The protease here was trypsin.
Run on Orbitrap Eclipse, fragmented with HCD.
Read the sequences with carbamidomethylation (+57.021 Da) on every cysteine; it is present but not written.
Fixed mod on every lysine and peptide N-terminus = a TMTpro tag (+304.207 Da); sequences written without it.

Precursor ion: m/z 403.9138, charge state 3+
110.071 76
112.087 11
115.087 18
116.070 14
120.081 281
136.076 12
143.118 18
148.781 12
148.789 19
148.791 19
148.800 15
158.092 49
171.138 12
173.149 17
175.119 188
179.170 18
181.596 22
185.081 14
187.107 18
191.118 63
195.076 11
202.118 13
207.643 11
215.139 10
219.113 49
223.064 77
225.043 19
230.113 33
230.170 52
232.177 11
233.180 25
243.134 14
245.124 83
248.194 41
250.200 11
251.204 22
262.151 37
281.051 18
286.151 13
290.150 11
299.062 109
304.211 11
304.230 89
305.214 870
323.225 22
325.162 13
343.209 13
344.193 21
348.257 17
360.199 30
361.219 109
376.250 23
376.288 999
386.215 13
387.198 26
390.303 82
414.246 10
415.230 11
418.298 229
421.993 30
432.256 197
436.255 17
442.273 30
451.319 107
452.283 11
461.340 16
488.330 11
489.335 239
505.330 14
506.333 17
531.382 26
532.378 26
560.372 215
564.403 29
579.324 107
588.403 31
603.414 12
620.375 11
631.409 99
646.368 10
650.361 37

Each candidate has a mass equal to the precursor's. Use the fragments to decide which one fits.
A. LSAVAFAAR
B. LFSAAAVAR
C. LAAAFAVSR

The answer is C.

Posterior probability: 99%
Ions assigned:
| m/z | ion |
|---|---|
| 175.12 | y1 |
| 262.15 | y2 |
| 361.22 | y3 |
| 432.26 | y4 |
| 579.32 | y5 |
| 650.36 | y6 |
| 418.30 | b1 |
| 489.34 | b2 |
| 560.37 | b3 |
| 631.41 | b4 |
| 158.09 | y1-NH3 |
| 245.12 | y2-NH3 |
| 343.21 | y3-H2O |
| 344.19 | y3-NH3 |
| 414.25 | y4-H2O |
| 415.23 | y4-NH3 |
| 390.30 | a1 |
| 461.34 | a2 |
| 532.38 | a3 |
| 603.41 | a4 |
| 290.15 | internal AAF |
| 112.09 | R-NH3 immonium |
| 120.08 | F immonium |
| 305.21 | intact tag |